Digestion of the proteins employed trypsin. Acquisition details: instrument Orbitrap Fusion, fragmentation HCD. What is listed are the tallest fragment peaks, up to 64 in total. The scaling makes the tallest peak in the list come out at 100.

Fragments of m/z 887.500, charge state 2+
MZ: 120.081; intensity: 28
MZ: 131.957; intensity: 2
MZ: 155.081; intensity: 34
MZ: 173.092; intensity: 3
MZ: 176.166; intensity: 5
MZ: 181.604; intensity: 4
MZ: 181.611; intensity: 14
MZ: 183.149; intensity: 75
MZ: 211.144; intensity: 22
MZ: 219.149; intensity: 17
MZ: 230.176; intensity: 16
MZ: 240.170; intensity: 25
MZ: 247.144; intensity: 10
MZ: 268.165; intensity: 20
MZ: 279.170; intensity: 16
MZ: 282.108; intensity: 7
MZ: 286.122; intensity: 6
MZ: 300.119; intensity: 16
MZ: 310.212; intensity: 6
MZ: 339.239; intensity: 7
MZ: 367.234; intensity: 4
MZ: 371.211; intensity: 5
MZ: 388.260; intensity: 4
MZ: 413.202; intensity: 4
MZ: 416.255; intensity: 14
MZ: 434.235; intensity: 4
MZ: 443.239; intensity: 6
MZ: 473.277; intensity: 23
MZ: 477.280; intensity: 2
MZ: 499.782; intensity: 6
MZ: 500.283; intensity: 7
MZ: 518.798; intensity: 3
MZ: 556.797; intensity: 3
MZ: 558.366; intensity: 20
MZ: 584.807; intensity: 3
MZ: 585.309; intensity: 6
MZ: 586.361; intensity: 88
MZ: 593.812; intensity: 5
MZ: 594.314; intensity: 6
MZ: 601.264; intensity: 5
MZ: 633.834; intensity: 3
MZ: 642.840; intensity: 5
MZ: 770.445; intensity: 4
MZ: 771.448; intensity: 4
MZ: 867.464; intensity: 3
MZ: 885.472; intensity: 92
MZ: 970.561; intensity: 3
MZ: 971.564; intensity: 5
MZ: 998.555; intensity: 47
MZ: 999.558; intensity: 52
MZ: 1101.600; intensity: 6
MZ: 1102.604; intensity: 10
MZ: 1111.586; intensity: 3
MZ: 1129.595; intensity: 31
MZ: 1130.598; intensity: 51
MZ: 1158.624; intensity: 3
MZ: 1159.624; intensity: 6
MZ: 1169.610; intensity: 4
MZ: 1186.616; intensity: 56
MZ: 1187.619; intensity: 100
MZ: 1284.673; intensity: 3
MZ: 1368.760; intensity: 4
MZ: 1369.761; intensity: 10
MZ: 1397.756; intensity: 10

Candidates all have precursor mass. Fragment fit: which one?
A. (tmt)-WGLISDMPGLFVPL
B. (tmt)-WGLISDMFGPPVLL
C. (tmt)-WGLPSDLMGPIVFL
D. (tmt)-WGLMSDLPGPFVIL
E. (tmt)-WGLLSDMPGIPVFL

(tmt)-WGLPSDLMGPIVFL, listed as C. In terms of matched b and y ions, the counts are 5 for A, 3 for B, 9 for C, 6 for D and 6 for E.

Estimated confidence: near certain
Marked peaks:
mz,ion
120.08,F immonium
155.08,internal GP
183.15,internal LP-28
211.14,internal LP
219.15,internal VF-28
247.14,internal VF
268.17,internal GLP
279.17,y2
282.11,internal PSD-18
286.12,internal MGP
300.12,internal PSD
310.21,internal PIV
367.23,internal GPIV
388.26,a1
413.20,internal LPSD
416.26,b1
473.28,b2
558.37,a3
586.36,b3
601.26,internal PSDLMG
770.45,b5
867.46,b6-18
885.47,b6
970.56,a7
998.56,b7
999.56,b7 iso1
1101.60,a8
1111.59,b8-18
1129.60,b8
1158.62,a9
1186.62,b9